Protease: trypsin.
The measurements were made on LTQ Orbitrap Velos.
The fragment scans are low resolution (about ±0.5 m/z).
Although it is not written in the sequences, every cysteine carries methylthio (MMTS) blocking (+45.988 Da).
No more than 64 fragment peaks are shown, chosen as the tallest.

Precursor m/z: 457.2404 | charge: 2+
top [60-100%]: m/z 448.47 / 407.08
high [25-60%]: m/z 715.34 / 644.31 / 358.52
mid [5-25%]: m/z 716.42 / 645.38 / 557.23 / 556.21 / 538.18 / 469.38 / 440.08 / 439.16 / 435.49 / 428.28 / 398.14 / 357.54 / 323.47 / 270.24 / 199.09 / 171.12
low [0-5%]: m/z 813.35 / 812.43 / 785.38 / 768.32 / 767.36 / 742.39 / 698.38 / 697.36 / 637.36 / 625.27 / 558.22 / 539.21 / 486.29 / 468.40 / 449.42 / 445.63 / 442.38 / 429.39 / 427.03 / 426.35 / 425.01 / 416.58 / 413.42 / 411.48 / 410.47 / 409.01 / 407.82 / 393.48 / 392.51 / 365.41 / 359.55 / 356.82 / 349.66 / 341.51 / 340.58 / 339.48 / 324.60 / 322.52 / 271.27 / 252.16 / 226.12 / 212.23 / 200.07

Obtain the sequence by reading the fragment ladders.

The 2+ precursor at m/z 457.2404 corresponds to a neutral mass of 912.466 Da.

Reading from the C-terminal end, the y series starts at water plus a proton (19.018):
y 486.29: +467.27 = residues left unassigned
y 557.23: +70.94 = A
y 644.31: +87.08 = S
y 715.34: +71.03 = A
y 812.43: +97.09 = P
How far from the last y ion to MH+? 101.04 = T

b ions, from the N-terminus, starting at a proton (1.007):
b2 199.09: +198.08 = maybe P + T, or V + V; order not shown
b3 270.24: +71.15 = A
b5 428.28: +158.04 = maybe A + S, or G + T; order not shown
b6 556.21: +127.93 = K/Q
b8 767.36: +211.15 = maybe N + P; order not shown
Final b -> MH+ less water: 128.10 = K/Q

Combined: TPASA(K/Q)[211.15 Da](K/Q). These steps give only the mass of each gap.

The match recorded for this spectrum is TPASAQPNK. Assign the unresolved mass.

211.15: PN, 211.096 by calculation
Total: 912.466 Da calculated, 912.466 Da from the precursor.

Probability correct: 0.99
What each peak is: {"486.29": "y4", "557.23": "y5", "644.31": "y6", "715.34": "y7", "812.43": "y8", "407.08": "y8++", "199.09": "b2", "270.24": "b3", "428.28": "b5", "556.21": "b6", "767.36": "b8", "469.38": "y4-NH3", "252.16": "b3-H2O", "538.18": "b6-H2O", "171.12": "a2", "358.52": "y7++ or y3", "448.47": "p-H2O++", "429.39": "b5 iso1", "558.22": "y5 iso1", "645.38": "y6 iso1", "716.42": "y7 iso1", "813.35": "y8 iso1"}